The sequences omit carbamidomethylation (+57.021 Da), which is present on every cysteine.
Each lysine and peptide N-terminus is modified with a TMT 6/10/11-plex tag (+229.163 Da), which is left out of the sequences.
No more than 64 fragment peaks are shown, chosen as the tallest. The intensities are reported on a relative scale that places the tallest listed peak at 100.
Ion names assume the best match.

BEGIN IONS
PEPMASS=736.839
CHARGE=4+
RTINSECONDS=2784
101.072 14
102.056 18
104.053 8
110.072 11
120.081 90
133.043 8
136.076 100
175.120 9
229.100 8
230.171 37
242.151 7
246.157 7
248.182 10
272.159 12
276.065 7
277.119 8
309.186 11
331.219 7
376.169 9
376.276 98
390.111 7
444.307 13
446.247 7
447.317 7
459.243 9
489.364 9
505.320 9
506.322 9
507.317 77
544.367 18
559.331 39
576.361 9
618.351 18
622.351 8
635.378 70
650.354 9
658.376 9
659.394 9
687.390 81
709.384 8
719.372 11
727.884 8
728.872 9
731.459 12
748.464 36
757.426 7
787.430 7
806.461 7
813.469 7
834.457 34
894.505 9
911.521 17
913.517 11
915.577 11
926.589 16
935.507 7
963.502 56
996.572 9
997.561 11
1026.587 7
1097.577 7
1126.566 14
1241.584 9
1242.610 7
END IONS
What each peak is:
* 376.276 = y1
* 507.317 = y2
* 635.378 = y3
* 748.464 = y4
* 911.521 = y5
* 331.219 = b1
* 444.307 = b2
* 559.331 = b3
* 687.390 = b4
* 834.457 = b5
* 963.502 = b6
* 1126.566 = b7
* 1241.584 = b8
* 618.351 = y3-NH3
* 894.505 = y5-NH3
* 659.394 = a4
* 806.461 = a5
* 935.507 = a6
* 242.151 = int. LQ
* 276.065 = int. CD
* 277.119 = int. FE
* 390.111 = int. CDN
* 101.072 = immonium Q
* 102.056 = immonium E
* 104.053 = immonium M
* 120.081 = immonium F
* 133.043 = immonium C(cam)
* 136.076 = immonium Y
* 230.171 = tag ion
Proposed sequence: TIDQFEYDGCDNCDAYLQMK (prob. 99%)
Molecular formula: C120[13C]8H192N28[15N]2O43S3 | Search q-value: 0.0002 | Neutral mass: 2943.327 Da | Order not shown by the fragments: G9-A15

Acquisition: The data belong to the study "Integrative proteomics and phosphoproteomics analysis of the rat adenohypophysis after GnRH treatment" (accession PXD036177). The specimen is from Rattus norvegicus. Sample details: material: adenohypophysis; multiplexed conditions: negative control and GnRH (gonadorelin) treated. Cleavage enzyme: trypsin. How were the spectra acquired? On Q Exactive HF, using HCD.